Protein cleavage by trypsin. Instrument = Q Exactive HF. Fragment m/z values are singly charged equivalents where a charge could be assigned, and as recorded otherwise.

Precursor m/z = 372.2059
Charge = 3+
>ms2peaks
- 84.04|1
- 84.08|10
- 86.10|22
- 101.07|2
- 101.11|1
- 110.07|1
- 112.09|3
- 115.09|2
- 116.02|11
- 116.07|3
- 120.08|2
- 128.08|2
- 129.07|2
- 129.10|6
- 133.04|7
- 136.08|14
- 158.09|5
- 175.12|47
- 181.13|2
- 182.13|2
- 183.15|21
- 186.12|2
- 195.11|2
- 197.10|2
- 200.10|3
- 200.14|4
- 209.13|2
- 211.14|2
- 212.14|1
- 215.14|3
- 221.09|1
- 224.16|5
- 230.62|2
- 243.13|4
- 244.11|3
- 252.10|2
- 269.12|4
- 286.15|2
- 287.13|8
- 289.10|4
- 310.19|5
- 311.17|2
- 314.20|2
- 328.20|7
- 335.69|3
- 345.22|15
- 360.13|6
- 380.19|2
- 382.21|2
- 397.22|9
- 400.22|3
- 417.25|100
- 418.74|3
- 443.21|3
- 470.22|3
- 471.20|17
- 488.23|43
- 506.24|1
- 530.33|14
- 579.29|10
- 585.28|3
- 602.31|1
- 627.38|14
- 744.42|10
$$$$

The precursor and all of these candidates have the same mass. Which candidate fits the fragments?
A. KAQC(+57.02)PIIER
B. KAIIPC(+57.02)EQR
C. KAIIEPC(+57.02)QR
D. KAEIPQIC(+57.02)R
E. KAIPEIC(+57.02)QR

Final answer: A, KAQC(+57.02)PIIER. Matched b and y ions per candidate: 10 for A, 2 for B, 2 for C, 2 for D and 2 for E.

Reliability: high
Fragment ions: 175.12 (y1) | 417.25 (y3) | 209.13 (y3 2+) | 530.33 (y4) | 627.38 (y5) | 314.20 (y5 2+) | 200.14 (b2) | 328.20 (b3) | 488.23 (b4) | 585.28 (b5) | 158.09 (y1-NH3) | 286.15 (y2-H2O) | 287.13 (y2-NH3) | 400.22 (y3-NH3) | 182.13 (b2-H2O) | 310.19 (b3-H2O) | 311.17 (b3-NH3) | 470.22 (b4-H2O) | 471.20 (b4-NH3) | 101.11 (a1) | 183.15 (int(PI-CO)) | 200.10 (int(AQ)) | 211.14 (int(PI)) | 215.14 (int(IE-CO)) | 243.13 (int(IE)) | 289.10 (int(QC(+57.02))) | 84.04 (immonium E-H2O) | 84.08 (immonium K-NH3) | 86.10 (immonium L/I) | 101.07 (immonium Q) | 112.09 (immonium R-NH3) | 133.04 (immonium C(cam))